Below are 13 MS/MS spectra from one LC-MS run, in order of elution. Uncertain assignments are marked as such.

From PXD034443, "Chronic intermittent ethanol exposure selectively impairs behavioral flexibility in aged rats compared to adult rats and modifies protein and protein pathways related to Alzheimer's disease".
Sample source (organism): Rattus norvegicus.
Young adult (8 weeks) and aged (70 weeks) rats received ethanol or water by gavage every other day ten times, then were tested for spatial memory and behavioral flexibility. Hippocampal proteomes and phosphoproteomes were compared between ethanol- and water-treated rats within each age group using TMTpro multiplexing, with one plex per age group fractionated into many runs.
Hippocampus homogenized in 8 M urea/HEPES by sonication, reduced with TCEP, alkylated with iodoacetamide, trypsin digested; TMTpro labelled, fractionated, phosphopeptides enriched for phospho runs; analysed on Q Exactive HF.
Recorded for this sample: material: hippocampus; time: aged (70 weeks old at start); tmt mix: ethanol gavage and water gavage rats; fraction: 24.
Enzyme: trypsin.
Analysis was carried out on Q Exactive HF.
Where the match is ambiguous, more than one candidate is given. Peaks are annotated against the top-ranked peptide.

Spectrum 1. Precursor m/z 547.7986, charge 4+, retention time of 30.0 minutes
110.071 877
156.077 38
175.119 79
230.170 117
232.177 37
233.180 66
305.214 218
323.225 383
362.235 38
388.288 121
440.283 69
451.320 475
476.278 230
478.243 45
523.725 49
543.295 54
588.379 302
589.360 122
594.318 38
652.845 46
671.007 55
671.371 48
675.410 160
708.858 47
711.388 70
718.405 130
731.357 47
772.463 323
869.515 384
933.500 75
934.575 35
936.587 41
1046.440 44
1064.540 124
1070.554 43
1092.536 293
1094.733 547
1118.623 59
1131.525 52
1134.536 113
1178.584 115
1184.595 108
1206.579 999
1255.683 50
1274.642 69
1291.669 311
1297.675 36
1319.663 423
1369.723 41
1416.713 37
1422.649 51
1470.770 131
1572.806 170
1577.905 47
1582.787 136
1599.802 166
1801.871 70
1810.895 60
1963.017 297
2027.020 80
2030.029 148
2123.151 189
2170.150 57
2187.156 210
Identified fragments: none
Candidates: no confident match
Neutral mass: 2187.165 Da

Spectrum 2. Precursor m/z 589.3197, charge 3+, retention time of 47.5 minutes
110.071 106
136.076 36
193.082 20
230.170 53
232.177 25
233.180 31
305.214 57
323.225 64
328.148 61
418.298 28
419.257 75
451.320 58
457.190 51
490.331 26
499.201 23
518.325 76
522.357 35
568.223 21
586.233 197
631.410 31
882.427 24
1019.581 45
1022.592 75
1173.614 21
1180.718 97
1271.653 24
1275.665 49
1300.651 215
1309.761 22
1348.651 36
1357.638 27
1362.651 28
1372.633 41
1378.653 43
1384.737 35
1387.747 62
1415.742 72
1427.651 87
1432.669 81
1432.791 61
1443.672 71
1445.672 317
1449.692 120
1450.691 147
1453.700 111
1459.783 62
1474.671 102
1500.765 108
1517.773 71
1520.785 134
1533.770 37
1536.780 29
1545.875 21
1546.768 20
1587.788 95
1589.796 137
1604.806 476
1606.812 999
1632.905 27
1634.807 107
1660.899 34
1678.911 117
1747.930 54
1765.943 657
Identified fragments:
y2 193.082
y4 457.190
y5 586.233
y9 1348.651
b1 418.298
b5 1180.718
b6 1309.761
b9 1660.899
y5-H2O 568.223
a9 1632.905
precursor 1765.943
intact tag 305.214
Candidates:
- [TMTpro]-LNK[TMTpro]TDEEISS with a sodium ion in place of a proton (+21.982 Da) (unlocalised) (0.40)
Neutral mass: 1764.937 Da

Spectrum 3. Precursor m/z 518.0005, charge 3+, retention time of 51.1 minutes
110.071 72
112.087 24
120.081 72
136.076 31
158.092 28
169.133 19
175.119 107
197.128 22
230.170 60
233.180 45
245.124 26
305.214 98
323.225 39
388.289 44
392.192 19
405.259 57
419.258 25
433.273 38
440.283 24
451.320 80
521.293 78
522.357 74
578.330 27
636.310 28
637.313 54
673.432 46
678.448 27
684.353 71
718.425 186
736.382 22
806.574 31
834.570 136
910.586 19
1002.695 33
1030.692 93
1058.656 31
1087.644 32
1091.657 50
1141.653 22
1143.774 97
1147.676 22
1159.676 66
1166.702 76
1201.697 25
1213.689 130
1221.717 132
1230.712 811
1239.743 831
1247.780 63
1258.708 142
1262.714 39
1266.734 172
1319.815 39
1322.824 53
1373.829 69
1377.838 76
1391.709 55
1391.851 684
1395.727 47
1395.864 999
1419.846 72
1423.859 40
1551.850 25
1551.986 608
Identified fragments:
y1 175.119
y6 718.425
b2 834.570
b4 1030.692
b5 1143.774
y1-NH3 158.092
y2-NH3 245.124
y3-NH3 392.192
a2 806.574
a4 1002.695
precursor 1551.986
immonium R-NH3 112.087
immonium F 120.081
intact tag 305.214
Candidates:
- [TMTpro]-PK[TMTpro]PVLFSR (0.70)
Neutral mass: 1550.980 Da

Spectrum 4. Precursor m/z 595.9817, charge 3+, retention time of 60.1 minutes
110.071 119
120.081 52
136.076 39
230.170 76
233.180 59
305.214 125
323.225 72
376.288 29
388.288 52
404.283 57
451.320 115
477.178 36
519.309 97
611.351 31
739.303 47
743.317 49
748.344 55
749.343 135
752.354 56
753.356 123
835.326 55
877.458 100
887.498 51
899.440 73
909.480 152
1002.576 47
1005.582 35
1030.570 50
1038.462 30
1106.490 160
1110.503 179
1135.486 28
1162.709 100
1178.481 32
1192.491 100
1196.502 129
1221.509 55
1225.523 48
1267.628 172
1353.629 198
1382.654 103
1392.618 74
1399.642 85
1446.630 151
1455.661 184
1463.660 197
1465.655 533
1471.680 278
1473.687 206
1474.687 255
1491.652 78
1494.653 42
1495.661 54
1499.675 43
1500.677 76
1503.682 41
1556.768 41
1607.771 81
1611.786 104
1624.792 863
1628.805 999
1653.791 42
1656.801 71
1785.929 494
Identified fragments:
y1 451.320
y2 611.351
y4 887.498
y8 1267.628
y9 1382.654
b1 404.283
b2 519.309
b6 899.440
a1 376.288
precursor 1785.929
immonium Y 136.076
intact tag 305.214
Candidates:
- [TMTpro]-VDATADYIC[Carbamidomethyl]K[TMTpro] and a sodium ion in place of a proton (+21.982 Da), position not fixed by the fragments (0.40)
Neutral mass: 1784.923 Da

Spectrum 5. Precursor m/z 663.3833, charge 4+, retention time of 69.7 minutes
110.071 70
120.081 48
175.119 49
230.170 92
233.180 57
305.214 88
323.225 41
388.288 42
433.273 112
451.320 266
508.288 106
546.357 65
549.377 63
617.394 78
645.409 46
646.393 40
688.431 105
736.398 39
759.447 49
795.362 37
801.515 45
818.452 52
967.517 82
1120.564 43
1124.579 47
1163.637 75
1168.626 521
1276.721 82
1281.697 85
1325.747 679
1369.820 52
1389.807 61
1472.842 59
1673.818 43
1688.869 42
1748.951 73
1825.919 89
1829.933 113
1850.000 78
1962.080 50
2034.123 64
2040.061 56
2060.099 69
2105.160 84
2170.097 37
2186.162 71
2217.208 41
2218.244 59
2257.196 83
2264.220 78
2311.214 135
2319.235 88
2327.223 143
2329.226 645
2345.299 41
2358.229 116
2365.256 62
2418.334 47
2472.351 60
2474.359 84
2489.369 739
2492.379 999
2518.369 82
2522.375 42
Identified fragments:
y1 451.320
y6 1369.820
y9 1748.951
y10 1850.000
y12 2034.123
y13 2105.160
y14 2218.244
b1 433.273
b2 546.357
b3 617.394
b4 688.431
b5 801.515
b9 1281.697
intact tag 305.214
Candidates:
- [TMTpro]-QLAALTLEDEEEVK[TMTpro]K[TMTpro] and a sodium ion in place of a proton (+21.982 Da), position not fixed by the fragments (0.90)
Neutral mass: 2649.504 Da

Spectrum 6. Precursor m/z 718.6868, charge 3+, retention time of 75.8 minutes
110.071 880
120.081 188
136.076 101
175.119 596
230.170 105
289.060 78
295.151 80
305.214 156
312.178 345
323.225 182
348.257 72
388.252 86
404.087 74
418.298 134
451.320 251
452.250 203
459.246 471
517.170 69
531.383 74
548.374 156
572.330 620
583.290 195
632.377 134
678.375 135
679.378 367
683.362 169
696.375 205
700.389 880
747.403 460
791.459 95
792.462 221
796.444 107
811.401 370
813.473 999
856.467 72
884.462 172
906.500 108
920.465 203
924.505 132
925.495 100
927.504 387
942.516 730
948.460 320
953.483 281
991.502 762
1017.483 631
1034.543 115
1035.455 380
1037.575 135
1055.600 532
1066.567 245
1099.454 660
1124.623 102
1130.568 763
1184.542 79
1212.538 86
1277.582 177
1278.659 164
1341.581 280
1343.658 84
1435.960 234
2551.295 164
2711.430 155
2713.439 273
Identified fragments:
y1 175.119
y2 312.178
y3 459.246
y4 572.330
y5 700.389
y6 813.473
y7 942.516
y8 1055.600
y10 1343.658
b1 452.250
b2 583.290
b3 696.375
b4 811.401
b5 948.460
b6 1099.454
b7 1212.538
b8 1341.581
y2-NH3 295.151
y5-NH3 683.362
y6-NH3 796.444
y7-H2O 924.505
y7-NH3 925.495
b3-CH4SO 632.377
b4-CH4SO 747.403
b5-CH4SO 884.462
b6-CH4SO 1035.455
b8-CH4SO 1277.582
a5 920.465
a7 1184.542
internal HC[Trioxidation] 289.060
internal DHC[Trioxidation] 404.087
internal LDHC[Trioxidation] 517.170
immonium H 110.071
immonium F 120.081
intact tag 305.214
Candidates:
- [TMTpro]-M[Oxidation]MLDHC[Trioxidation]LELQLFHR (0.85)
- [TMTpro]-MM[Oxidation]LDHC[Trioxidation]LELQLFHR (0.05)
The peaks do not settle the modification site.
Chemical formula: C86[13C]7H149N23[15N]2O27S3 | Share of listed intensity explained: 63% | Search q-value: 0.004 | Neutral mass: 2153.039 Da | Residues the ladder does not order: none

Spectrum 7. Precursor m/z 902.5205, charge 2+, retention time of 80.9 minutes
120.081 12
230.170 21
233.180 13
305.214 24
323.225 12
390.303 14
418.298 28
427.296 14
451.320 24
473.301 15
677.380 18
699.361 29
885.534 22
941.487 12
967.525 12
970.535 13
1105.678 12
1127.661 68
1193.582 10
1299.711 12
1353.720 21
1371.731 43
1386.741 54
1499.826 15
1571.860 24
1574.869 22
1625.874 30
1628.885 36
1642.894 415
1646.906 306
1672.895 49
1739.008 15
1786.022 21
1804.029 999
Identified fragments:
y1 451.320
y5 885.534
y7 1127.661
y9 1299.711
y10 1386.741
b1 418.298
b4 677.380
b10 1353.720
a1 390.303
precursor 1804.029
intact tag 305.214
Candidates:
- [TMTpro]-ISGDLEVLAEK[TMTpro] and a sodium ion in place of a proton (+21.982 Da), position not fixed by the fragments (0.40)
Neutral mass: 1803.026 Da

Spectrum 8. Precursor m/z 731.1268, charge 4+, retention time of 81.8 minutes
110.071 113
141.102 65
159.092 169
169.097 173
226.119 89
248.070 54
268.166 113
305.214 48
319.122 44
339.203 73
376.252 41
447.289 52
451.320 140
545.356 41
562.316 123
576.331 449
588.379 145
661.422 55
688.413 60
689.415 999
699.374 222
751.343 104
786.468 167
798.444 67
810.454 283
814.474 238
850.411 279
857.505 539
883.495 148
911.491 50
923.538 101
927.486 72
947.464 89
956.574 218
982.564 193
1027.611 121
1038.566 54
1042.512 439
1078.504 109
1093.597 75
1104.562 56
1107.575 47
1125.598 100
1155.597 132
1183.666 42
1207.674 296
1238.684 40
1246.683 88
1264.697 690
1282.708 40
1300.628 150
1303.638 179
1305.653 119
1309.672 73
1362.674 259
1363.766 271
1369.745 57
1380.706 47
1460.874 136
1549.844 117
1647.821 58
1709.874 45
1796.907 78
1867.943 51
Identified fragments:
y1 451.320
y2 588.379
y4 814.474
y8 1305.653
y9 1362.674
y11 1647.821
b1 376.252
b2 447.289
b3 576.331
b4 689.415
b5 786.468
b6 857.505
b7 956.574
b8 1027.611
y5-H3PO4 883.495
y6-H3PO4 982.564
y8-H3PO4 1207.674
y9-H3PO4 1264.697
y10-H3PO4 1363.766
y11-H3PO4 1549.844
y12-H3PO4 1709.874
y13-H3PO4 1796.907
y14-H3PO4 1867.943
a4 661.422
internal PA-CO 141.102
internal PA 169.097
internal PQ 226.119
internal SC[Carbamidomethyl] 248.070
internal PAV 268.166
internal PAVA 339.203
immonium H 110.071
immonium W 159.092
intact tag 305.214
Candidates:
- [TMTpro]-AAEIPAVASC[Carbamidomethyl]WVGPQVS[Phospho]PEHK[TMTpro] (0.99)
Chemical formula: C115[13C]14H204N29[15N]4O39PS | Share of listed intensity explained: 65% | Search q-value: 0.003 | Neutral mass: 2920.478 Da | Residues the ladder does not order: S9-C10, W11-V12, P14-S17, P18-E19

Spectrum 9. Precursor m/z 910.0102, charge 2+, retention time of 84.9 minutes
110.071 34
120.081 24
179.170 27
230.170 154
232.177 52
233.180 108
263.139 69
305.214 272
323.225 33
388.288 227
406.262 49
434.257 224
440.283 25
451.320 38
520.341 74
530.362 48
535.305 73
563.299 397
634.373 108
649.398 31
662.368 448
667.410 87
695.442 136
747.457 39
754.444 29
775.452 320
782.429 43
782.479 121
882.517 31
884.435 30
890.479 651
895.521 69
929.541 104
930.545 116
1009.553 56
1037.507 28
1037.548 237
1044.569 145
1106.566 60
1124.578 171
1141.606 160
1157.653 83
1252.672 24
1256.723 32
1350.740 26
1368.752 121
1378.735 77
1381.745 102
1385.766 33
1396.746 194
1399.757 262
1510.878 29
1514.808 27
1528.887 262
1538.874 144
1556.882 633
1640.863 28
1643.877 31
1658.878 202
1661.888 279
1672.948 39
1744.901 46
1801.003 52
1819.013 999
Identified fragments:
y2 263.139
y3 695.442
y4 782.479
y5 929.541
y6 1044.569
y7 1157.653
y8 1256.723
y9 1385.766
b1 434.257
b2 563.299
b3 662.368
b4 775.452
b5 890.479
b6 1037.548
b7 1124.578
b8 1556.882
b7-H2O 1106.566
b8-H2O 1538.874
a1 406.262
a2 535.305
a3 634.373
a4 747.457
a6 1009.553
a8 1528.887
precursor 1819.013
internal SK[TMTpro] 520.341
internal K[TMTpro]P 530.362
internal FSK[TMTpro]-H2O 649.398
internal FSK[TMTpro] 667.410
immonium F 120.081
intact tag 305.214
y5 iso1 930.545
Candidates:
- [TMTpro]-EEVIDFSK[TMTpro]PF (0.99)
Chemical formula: C73[13C]14H133N13[15N]4O24 | Share of listed intensity explained: 70% | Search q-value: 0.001 | Neutral mass: 1818.006 Da | Residues the ladder does not order: P9-F10

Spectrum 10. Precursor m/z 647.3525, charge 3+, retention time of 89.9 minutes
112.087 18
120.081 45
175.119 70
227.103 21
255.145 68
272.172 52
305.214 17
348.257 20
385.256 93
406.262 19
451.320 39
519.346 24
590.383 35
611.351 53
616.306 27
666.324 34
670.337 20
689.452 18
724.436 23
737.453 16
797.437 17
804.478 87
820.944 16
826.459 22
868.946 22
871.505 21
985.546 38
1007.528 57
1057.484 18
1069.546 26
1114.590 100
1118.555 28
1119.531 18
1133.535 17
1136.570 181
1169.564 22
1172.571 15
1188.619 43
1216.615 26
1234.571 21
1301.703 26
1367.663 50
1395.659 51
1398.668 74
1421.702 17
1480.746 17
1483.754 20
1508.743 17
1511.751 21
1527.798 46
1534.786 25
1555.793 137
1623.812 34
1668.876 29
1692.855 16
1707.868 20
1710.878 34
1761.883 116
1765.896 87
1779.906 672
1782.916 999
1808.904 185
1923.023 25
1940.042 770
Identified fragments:
y1 175.119
y2 272.172
y3 385.256
y5 611.351
y6 724.436
y7 871.505
y8 985.546
y9 1136.570
y12 1421.702
y13 1534.786
b1 406.262
b2 519.346
b3 590.383
b4 689.452
b5 804.478
b7 1069.546
b8 1216.615
b11 1555.793
b12 1668.876
y2-NH3 255.145
y9-H2O 1118.555
y10-NH3 1234.571
a8 1188.619
a11 1527.798
precursor 1940.042
immonium R-NH3 112.087
immonium F 120.081
intact tag 305.214
Candidates:
- [TMTpro]-TLAVDENFLPELPR with a sodium ion in place of a proton (+21.982 Da) (unlocalised) (0.90)
Neutral mass: 1939.036 Da

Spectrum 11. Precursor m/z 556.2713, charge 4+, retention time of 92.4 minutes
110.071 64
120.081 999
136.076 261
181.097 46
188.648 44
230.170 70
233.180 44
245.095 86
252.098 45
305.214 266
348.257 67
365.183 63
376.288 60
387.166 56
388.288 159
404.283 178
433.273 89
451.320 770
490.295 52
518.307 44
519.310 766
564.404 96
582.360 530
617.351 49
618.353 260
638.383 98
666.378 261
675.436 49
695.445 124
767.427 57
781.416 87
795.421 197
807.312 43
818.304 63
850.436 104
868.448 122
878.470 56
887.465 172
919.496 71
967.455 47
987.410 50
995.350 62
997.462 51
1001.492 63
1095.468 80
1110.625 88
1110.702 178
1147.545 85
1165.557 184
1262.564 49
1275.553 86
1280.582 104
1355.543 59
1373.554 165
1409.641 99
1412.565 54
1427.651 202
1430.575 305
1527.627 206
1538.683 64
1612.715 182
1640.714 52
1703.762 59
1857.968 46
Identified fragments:
y1 451.320
y2 582.360
y3 695.445
y8 1280.582
y9 1427.651
y11 1703.762
b1 404.283
b2 519.310
b3 666.378
b4 795.421
b6 1095.468
b8 1373.554
b9 1430.575
b10 1527.627
b11 1640.714
y8-H2O 1262.564
y9-H2O 1409.641
y10-H2O 1538.683
b8-H2O 1355.543
b9-H2O 1412.565
a1 376.288
a3 638.383
a4 767.427
a11 1612.715
immonium F 120.081
immonium Y 136.076
intact tag 305.214
Candidates:
- [TMTpro]-VDFEFDYDGPLMK[TMTpro] plus a calcium ion in place of two protons (+37.947 Da), site not determined (0.90)
Neutral mass: 2221.056 Da

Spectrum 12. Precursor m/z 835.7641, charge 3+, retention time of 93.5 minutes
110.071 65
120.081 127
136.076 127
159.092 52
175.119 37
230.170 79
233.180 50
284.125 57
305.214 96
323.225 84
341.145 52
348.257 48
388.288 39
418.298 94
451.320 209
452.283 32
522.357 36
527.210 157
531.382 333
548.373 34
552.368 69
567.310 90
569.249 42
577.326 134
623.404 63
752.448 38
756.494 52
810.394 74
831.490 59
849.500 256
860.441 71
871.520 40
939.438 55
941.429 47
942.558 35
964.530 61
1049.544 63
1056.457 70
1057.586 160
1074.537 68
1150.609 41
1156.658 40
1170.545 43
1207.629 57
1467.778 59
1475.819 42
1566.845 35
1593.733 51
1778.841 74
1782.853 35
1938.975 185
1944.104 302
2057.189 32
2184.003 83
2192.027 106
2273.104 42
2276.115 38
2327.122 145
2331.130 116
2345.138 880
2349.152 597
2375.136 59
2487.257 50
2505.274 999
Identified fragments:
y1 451.320
y8 1207.629
y10 1467.778
y11 1566.845
y15 1938.975
b1 452.283
b2 567.310
b5 810.394
b6 939.438
b12 1593.733
precursor 2505.274
immonium F 120.081
intact tag 305.214
Candidates:
- [TMTpro]-FDGGEEVFLSGEFNSLK[TMTpro] with a sodium ion in place of a proton (+21.982 Da); the site is not settled (0.40)
Neutral mass: 2504.270 Da

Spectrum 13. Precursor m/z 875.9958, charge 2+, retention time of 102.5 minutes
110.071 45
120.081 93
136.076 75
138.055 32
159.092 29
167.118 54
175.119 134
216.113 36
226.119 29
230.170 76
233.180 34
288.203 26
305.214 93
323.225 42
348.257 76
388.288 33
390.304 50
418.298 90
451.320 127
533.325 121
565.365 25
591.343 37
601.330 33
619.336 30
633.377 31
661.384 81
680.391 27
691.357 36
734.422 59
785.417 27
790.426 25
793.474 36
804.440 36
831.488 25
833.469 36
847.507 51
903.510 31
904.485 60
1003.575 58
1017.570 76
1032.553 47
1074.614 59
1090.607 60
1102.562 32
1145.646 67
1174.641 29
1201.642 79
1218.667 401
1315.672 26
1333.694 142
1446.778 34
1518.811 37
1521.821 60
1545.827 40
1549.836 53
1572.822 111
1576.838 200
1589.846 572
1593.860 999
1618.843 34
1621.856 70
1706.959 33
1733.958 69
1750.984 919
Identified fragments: none
Candidates: no peptide assigned
Neutral mass: 1749.977 Da